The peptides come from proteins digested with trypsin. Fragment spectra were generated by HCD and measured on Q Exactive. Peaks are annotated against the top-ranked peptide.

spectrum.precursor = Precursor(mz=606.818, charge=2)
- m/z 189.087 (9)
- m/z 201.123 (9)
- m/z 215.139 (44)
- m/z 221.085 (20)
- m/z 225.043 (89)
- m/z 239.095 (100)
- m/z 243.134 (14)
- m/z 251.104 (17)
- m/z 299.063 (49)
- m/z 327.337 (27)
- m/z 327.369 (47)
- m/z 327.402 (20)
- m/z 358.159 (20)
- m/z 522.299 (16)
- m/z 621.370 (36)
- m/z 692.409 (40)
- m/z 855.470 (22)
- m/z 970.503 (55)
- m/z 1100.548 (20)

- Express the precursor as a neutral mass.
  1211.621 Da, calculated as (m/z − 1.00728) × 2.

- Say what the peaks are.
  y4 522.299, y5 621.370, y6 692.409, y7 855.470, y8 970.503, b2 243.134, b3 358.159, a2 215.139

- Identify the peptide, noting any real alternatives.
  IEDYAVAYLR
Probability: 99%
Other candidates: none